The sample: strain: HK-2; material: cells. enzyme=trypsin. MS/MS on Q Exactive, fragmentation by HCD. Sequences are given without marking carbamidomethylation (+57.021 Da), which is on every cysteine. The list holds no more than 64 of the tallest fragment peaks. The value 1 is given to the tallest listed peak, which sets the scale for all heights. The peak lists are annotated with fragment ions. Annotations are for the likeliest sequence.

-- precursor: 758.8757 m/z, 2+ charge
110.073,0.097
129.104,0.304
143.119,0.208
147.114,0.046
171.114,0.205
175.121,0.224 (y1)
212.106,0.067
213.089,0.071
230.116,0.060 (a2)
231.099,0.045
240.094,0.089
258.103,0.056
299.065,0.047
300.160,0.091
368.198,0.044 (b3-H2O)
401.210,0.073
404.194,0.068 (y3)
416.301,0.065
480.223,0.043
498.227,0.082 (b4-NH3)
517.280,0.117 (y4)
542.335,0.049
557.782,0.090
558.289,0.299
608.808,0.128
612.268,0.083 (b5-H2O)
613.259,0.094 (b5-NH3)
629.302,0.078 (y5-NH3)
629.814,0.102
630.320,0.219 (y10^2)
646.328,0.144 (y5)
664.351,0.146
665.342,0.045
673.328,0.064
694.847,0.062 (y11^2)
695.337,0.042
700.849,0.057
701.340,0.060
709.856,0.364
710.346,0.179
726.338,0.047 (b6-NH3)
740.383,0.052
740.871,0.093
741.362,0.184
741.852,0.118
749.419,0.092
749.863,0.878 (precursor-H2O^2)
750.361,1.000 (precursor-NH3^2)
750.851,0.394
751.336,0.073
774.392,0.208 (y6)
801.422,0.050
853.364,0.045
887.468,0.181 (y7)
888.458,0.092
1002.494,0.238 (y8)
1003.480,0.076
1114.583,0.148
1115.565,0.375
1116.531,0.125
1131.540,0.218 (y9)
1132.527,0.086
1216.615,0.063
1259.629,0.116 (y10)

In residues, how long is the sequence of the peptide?
It contains 12 residues.

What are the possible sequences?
{"QEKEDLQELNDR": "99%"}

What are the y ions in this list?
y1, y3, y4, y5, y6, y7, y8, y9, y10 and y11.

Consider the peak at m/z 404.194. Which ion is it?
The m/z 404.194 peak is y3, meaning the last 3 residues (NDR), charge 1+.